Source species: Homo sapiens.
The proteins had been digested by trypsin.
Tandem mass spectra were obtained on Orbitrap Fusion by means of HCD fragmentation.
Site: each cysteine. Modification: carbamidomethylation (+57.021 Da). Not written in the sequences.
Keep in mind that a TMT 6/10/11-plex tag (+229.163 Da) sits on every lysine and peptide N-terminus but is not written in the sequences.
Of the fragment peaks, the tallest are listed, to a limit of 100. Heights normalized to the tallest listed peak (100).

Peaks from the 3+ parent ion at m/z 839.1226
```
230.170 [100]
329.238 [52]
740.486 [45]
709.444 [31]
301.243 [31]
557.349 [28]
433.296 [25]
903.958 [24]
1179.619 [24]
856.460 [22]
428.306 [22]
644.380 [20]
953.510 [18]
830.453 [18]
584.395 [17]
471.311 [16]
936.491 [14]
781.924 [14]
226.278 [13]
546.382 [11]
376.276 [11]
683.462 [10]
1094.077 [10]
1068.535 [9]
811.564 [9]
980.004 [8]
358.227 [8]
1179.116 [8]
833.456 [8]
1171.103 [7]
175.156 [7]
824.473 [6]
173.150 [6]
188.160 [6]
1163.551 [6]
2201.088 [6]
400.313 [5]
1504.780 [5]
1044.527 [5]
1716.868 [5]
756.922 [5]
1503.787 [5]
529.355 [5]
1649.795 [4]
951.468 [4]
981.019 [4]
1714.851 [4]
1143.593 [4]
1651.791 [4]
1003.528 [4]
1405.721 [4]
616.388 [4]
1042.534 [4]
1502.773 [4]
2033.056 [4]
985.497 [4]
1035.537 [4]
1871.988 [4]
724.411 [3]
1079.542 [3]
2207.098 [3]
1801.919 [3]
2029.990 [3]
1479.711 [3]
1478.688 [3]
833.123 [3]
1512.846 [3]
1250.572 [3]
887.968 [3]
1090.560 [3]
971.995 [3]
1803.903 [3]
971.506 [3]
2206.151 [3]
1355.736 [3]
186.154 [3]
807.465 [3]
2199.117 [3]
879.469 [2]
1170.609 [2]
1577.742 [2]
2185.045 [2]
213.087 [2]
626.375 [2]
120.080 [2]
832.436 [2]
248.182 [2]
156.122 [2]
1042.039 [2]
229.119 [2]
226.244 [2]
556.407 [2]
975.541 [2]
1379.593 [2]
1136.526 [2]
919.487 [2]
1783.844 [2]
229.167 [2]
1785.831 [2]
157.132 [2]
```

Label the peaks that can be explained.
120.080 F immonium | 213.087 int PD | 229.119 int VE | 230.170 tag ion | 301.243 a1 | 329.238 b1 | 376.276 y1 | 400.313 a2 | 428.306 b2 | 433.296 y2 | 529.355 a3 | 546.382 y3 | 557.349 b3 | 616.388 a4 | 626.375 b4-18 | 644.380 b4 | 709.444 y4 | 724.411 b9(2+) | 756.922 y9(2+) | 781.924 b10(2+) | 824.473 y5 | 830.453 y10(2+) | 833.123 precursor-18(3+) | 833.456 precursor-17(3+) | 856.460 b6 | 887.968 y11(2+) | 903.958 b12(2+) | 936.491 y12(2+) | 953.510 y6 | 971.506 y13-17(2+) | 980.004 y13(2+) | 985.497 b13(2+) | 1003.528 b7 | 1042.039 b14(2+) | 1042.534 b14(2+) 13C | 1044.527 y14(2+) | 1068.535 y7 | 1090.560 b8 | 1512.846 y9 | 1871.988 y12

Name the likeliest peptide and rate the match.
VVESPDFSKDEDYLGK (confident)

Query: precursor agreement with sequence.
Expected m/z 839.1227; deviation -0.1 ppm.